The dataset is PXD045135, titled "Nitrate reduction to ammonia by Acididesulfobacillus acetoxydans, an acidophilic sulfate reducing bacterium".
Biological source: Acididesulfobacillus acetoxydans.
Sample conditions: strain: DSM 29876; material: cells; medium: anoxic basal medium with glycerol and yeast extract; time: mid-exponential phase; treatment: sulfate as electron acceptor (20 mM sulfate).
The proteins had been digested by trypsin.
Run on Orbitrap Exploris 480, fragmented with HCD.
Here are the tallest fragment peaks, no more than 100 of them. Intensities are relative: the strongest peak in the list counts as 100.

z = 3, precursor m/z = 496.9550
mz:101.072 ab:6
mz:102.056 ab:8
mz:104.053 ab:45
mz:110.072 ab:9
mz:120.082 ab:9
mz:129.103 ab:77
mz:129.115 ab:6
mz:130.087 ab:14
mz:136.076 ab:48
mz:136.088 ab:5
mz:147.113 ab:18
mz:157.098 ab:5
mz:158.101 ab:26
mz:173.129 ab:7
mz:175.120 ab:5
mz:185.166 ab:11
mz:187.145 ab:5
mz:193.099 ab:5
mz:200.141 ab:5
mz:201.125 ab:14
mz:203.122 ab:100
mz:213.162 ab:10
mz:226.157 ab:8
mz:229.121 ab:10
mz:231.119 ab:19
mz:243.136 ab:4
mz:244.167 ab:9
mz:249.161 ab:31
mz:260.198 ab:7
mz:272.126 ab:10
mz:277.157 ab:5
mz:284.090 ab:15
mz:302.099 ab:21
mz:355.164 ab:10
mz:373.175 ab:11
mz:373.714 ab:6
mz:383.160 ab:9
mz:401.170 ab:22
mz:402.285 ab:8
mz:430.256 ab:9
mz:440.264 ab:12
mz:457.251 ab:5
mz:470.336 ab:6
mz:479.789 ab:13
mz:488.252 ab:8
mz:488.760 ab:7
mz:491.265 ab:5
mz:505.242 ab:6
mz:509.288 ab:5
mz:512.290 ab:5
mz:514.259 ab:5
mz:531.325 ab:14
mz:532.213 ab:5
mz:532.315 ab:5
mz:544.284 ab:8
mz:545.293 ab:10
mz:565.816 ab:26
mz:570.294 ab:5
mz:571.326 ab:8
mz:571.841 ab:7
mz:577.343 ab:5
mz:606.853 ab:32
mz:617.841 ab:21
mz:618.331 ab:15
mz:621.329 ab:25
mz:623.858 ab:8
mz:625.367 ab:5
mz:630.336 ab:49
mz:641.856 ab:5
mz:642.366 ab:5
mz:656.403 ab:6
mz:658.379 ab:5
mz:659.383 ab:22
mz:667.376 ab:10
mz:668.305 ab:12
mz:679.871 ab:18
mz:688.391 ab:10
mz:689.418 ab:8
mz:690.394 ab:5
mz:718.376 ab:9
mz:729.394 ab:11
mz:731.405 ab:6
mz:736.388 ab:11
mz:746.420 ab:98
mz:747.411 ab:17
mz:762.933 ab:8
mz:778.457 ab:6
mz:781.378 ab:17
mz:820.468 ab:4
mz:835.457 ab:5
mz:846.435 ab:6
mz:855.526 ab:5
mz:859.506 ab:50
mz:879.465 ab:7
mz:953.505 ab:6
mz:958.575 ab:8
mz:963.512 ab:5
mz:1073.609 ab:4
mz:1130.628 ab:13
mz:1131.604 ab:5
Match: LYAGSAAAKDAPILK, 0.99
PTMs: none; Monoisotopic mass: 1487.8348 Da; Matched intensity: 20%; Cleavages seen: 8 of 14; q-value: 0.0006; Observed mass: 1487.843 Da; Residues the ladder does not order: A3-A7, A8-K9, D10-A11
Peak identities: 129.103: y1-H2O, 130.087: y1-NH3, 136.076: imm Y, 147.113: y1, 187.145: y3²⁺, 249.161: a2, 260.198: y2, 277.157: b2, 470.336: y4, 606.853: y13²⁺, 656.403: y6, 679.871: y14-NH3²⁺, 688.391: y14²⁺, 855.526: y8
Likely interfering peptide: MVEGDVISQEVRK [z=3] - 231.119: b2, 402.285: y3, 531.325: y4, 532.213: b5, 659.383: y5, 746.420: y6, 859.506: y7, 958.575: y8, 1130.628: y10